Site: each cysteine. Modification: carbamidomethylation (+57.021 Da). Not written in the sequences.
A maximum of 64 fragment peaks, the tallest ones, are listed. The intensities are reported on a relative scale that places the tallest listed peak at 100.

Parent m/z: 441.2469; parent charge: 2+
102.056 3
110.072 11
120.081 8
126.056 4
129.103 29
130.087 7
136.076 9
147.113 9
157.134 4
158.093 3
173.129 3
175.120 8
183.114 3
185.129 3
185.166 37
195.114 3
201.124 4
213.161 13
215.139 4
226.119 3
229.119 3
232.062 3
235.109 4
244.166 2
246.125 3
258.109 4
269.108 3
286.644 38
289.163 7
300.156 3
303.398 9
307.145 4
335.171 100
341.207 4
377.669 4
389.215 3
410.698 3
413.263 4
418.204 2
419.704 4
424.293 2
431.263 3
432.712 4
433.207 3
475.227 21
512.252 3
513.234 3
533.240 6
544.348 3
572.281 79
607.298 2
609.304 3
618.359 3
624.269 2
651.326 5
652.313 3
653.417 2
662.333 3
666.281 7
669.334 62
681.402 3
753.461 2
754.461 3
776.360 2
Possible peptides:
#1 IVPPGEGGR - high
Molecular formula: C38H64N12O12; Error: +2.9 ppm; Bond coverage: 6 of 8; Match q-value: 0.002; Measured neutral mass: 880.479 Da; Residues whose order the peaks leave open: I1-V2
What each peak is: 102.06 is imm(E), 158.09 is y1-NH3, 175.12 is y1, 185.17 is a2, 195.11 is int. PP, 213.16 is b2, 286.64 is y6 2+, 289.16 is y3, 335.17 is y7 2+, 418.20 is y4, 475.23 is y5, 572.28 is y6, 651.33 is y7-H2O, 652.31 is y7-NH3, 669.33 is y7

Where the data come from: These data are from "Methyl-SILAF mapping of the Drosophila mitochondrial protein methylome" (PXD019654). Taxonomy: Drosophila melanogaster. The peptides result from digestion with trypsin. Fragmentation by HCD.